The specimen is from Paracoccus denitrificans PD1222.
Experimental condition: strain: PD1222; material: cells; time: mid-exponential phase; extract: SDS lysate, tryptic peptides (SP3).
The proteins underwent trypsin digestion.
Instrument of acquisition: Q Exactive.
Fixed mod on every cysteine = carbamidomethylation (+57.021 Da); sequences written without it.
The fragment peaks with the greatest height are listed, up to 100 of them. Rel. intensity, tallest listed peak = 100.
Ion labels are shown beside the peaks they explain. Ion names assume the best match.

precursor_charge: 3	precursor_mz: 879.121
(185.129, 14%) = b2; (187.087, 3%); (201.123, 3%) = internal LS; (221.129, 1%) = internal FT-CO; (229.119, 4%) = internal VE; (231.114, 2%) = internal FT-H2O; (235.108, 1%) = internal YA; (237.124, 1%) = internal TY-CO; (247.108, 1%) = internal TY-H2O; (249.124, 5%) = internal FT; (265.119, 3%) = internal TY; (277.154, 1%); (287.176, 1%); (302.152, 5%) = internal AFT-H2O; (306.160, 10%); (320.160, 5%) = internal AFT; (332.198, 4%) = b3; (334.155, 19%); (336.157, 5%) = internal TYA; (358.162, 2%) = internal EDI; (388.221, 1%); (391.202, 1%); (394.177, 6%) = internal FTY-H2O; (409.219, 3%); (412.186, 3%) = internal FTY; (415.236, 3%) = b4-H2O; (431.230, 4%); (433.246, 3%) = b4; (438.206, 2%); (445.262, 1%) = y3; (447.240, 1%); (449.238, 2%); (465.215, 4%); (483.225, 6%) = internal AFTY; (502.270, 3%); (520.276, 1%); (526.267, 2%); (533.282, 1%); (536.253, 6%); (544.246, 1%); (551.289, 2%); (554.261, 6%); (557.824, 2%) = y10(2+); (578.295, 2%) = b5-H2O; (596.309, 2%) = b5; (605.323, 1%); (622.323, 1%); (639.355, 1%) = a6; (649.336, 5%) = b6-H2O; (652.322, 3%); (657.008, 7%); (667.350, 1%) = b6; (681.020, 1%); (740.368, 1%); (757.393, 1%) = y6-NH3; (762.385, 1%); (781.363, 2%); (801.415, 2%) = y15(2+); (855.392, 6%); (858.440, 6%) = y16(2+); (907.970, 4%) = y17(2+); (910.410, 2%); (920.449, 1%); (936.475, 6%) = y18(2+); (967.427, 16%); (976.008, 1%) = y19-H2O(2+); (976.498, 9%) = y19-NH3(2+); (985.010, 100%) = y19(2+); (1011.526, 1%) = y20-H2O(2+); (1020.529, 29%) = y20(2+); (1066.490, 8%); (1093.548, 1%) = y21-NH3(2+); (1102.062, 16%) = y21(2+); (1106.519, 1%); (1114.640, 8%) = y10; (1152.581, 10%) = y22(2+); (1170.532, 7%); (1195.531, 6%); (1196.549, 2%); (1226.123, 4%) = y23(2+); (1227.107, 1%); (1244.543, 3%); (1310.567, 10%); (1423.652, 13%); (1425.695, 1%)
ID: IAFTYAPGVNGSVEDIAGVLSENRR (highly likely, 90%)
Mods: none
Precursor neutral mass: 2634.341 Da
Residues whose order the peaks leave open: I1-A2, G11-D15, I16-E22, N23-R25